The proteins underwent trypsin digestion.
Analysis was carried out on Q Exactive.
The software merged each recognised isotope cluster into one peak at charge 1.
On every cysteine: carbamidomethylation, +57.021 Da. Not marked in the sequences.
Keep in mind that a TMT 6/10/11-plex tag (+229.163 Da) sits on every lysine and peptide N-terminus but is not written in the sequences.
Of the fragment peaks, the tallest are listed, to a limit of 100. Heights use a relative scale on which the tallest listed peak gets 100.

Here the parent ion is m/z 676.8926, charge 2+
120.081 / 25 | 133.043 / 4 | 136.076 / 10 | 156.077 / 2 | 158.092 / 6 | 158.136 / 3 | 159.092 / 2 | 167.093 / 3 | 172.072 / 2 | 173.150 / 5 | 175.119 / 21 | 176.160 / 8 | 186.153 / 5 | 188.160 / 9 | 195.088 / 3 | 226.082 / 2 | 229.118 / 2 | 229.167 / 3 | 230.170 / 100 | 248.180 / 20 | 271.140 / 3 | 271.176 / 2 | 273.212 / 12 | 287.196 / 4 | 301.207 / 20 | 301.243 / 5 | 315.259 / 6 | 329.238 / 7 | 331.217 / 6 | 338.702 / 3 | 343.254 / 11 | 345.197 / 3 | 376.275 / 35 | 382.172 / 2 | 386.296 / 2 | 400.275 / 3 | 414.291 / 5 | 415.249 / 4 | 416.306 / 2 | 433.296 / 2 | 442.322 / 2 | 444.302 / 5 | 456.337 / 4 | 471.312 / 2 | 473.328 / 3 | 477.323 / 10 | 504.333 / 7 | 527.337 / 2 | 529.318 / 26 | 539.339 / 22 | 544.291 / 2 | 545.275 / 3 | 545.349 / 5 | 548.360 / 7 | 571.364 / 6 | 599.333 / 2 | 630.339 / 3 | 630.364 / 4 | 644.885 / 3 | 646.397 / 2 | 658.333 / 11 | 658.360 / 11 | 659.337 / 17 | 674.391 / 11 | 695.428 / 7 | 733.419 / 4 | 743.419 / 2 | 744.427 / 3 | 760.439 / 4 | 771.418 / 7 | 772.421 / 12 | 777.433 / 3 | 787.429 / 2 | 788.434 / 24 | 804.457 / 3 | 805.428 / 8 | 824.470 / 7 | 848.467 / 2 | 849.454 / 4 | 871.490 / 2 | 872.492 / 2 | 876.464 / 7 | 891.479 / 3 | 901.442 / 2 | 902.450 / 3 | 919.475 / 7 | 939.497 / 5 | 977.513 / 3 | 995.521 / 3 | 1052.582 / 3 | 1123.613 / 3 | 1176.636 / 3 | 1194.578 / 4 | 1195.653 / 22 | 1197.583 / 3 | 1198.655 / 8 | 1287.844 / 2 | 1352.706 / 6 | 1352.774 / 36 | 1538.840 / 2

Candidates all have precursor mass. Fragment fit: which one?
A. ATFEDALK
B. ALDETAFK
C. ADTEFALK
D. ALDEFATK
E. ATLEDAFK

(D)
The number of matched b and y ions is 5 for A, 10 for B, 4 for C, 14 for D and 4 for E.

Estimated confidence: secure, 99%
Assignments: 376.275 is y1 | 477.323 is y2 | 548.360 is y3 | 695.428 is y4 | 824.470 is y5 | 939.497 is y6 | 1052.582 is y7 | 301.207 is b1 | 414.291 is b2 | 529.318 is b3 | 658.360 is b4 | 805.428 is b5 | 876.464 is b6 | 977.513 is b7 | 273.212 is a1 | 386.296 is a2 | 630.364 is a4 | 777.433 is a5 | 848.467 is a6 | 1352.774 is p | 120.081 is imm F | 230.170 is cleaved tag